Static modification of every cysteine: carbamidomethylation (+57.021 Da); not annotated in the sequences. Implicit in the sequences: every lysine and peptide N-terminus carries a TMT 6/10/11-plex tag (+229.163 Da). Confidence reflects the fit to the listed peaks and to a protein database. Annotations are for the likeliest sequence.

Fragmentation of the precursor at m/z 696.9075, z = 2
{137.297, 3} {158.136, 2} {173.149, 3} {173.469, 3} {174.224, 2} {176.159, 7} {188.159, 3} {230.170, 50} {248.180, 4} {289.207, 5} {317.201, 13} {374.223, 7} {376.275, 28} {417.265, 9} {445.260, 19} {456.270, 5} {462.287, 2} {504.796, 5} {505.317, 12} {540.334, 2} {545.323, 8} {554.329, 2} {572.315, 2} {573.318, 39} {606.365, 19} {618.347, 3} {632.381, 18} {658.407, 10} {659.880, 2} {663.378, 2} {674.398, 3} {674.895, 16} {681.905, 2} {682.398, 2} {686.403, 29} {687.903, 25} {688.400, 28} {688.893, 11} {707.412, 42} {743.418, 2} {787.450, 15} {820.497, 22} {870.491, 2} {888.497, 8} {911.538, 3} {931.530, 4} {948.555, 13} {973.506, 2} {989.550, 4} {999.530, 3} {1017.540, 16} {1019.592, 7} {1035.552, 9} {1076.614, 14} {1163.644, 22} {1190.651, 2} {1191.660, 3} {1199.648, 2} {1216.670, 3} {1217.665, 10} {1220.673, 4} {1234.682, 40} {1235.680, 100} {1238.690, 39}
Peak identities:
mz,ion
376.275,y1 +K
505.317,y2 +E
606.365,y3 +T
707.412,y4 +T
820.497,y5 +I
948.555,y6 +Q
1019.592,y7 +A
1076.614,y8 +G
317.201,b1 +S
374.223,b2 +G
445.260,b3 +A
573.318,b4 +Q
686.403,b5 +I
787.450,b6 +T
888.497,b7 +T
1017.540,b8 +E
931.530,y6-NH3
870.491,b7-H2O
999.530,b8-H2O
289.207,a1
417.265,a3
545.323,a4
658.407,a5
989.550,a8
687.903,p-H2O++
688.400,p-NH3++
230.170,whole tag
Ranked matches:
1) SGAQITTEK [confident]
Modified residues: only the fixed ones; Formula: C54[13C]8H107N13[15N]2O20; Monoisotopic mass: 1391.8026 Da; Error: -1.5 ppm; Explained intensity: 57%; Bonds covered: 8 of 8; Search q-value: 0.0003; Observed mass: 1391.800 Da; Residues whose order the peaks leave open: none

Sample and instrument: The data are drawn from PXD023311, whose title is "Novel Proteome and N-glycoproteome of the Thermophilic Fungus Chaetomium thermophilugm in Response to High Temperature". Organism: Thermochaetoides thermophila. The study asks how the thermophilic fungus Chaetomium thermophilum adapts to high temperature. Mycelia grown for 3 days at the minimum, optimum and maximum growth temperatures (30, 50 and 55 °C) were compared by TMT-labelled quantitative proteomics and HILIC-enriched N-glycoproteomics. Proteolysis was carried out with trypsin. Spectra were recorded on Q Exactive Plus using HCD fragmentation.